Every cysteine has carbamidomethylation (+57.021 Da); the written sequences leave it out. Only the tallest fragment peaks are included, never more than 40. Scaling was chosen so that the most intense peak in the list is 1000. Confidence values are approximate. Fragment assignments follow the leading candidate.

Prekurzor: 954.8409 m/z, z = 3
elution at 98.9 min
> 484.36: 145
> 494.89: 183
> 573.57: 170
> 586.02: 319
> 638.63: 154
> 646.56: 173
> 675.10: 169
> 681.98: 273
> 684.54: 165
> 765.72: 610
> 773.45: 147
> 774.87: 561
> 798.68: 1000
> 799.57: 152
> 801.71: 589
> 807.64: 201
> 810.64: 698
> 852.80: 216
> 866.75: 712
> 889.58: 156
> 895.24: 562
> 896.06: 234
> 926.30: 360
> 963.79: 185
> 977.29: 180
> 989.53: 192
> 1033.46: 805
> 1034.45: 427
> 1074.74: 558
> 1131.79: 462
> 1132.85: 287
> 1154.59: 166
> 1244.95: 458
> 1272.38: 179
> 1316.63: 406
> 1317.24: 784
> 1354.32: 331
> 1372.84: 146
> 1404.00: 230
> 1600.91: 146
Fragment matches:
573.57,y5
798.68,y7
1074.74,y9
1131.79,y10
1244.95,y11
774.87,b16++
895.24,b19++
1033.46,b21++
1316.63,b26++
684.54,y6-NH3
765.72,b16-H2O++
1600.91,b17-H2O
799.57,y7 isotope
Best candidate: HTATGIISHVDSAAVSALGYLPQDLIGR
Assignment confidence: 90%
Precursor mass error: -0.9 ppm
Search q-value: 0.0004
Protein: Period circadian protein (per, P07663)
Position in protein: 395-422
Organism: Drosophila melanogaster
Precursor neutral mass: 2861.501 Da
Residues the ladder does not order: H1-S16, Y20-L21, P22-Q23, D24-I26, G27-R28

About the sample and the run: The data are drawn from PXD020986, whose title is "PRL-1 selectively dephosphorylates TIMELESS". This one is from Drosophila melanogaster. Sample details: strain: S2; material: cells, immunoprecipitated gel band. Protease for the digest: trypsin. Spectra from LTQ Orbitrap Elite, fragmentation method CID. Fragment tolerance: 0.5 m/z.